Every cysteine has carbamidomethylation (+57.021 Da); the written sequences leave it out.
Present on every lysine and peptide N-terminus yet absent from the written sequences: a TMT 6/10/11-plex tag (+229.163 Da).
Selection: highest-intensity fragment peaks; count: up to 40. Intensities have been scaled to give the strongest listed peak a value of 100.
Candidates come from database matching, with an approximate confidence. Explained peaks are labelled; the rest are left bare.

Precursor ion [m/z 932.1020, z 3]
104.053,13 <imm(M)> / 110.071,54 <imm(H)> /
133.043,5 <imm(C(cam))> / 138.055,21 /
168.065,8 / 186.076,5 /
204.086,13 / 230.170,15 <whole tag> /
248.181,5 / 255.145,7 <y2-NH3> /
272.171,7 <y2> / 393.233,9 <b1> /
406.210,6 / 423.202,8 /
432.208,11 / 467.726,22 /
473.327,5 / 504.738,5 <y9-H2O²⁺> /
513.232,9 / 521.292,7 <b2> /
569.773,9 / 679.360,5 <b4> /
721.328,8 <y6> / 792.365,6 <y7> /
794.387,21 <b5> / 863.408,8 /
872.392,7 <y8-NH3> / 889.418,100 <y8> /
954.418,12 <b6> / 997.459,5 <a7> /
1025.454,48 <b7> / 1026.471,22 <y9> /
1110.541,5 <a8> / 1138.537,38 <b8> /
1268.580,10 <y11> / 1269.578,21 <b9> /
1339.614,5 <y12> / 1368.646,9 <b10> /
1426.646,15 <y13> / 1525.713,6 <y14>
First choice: YQGTDCALMVSANQHPATTCSPR
Chance of being right: 99%
Other possibilities: none
PTMs: only the fixed ones
Calculated monoisotopic mass: 2793.2836 Da
Precursor mass error: +0.2 ppm
Share of listed intensity explained: 78%
Backbone bonds with an ion: 16 of 22
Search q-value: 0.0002
Measured neutral mass: 2793.284 Da
Residues the ladder does not order: G3-T4, N13-Q14, T18-S21, P22-R23

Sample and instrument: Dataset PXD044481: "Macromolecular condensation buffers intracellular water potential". Biological source: Mus musculus. Sample conditions: material: primary lung fibroblasts; tmt channels: control, hypoosmotic, hyperosmotic, low temperature, high temperature (duplicates) mixed in one run. Enzyme: trypsin. The mass spectrometer used was Q Exactive, with HCD as the fragmentation method.